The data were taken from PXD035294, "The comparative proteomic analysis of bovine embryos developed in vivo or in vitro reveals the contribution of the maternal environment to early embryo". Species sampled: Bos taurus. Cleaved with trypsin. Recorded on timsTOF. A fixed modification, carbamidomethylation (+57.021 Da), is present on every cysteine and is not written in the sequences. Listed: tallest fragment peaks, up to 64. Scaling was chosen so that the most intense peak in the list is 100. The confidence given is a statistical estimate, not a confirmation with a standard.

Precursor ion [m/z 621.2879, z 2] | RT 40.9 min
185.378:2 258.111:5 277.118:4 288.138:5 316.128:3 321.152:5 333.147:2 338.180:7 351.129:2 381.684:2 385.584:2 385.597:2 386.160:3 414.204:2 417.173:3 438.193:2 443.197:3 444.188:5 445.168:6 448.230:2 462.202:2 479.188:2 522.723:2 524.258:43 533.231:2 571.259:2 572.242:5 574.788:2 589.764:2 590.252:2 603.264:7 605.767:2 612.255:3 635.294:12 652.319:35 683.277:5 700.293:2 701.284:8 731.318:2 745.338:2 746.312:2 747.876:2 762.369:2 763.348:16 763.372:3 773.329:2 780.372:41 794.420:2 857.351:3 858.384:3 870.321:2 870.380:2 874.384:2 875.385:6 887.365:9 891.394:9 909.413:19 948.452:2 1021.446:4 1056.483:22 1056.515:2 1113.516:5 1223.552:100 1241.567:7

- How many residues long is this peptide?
  Number of residues: 9.

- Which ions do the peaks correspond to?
  338.18 y2; 524.26 y3; 652.32 y4; 780.37 y5; 909.41 y6; 1056.48 y7; 590.25 b5; 321.15 y2-NH3; 635.29 y4-NH3; 763.35 y5-NH3; 316.13 b3-NH3; 444.19 b4-H2O; 445.17 b4-NH3; 572.24 b5-H2O; 701.28 b6-NH3; 887.37 b7-NH3; 1241.57 prec; 277.12 internal-FE; 443.20 internal-QQW; 533.23 internal-FEQQ

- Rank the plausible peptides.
  QGFEQQWYR (prob. 99%)

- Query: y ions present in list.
  y2, y3, y4, y5, y6 and y7.

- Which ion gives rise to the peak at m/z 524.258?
  The peak at m/z 524.258 is the ion y3, which here means the last 3 residues (WYR), charge 1+.

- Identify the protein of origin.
  Beta-glucuronidase (GUSB, A3KMY8), residues 58 to 66.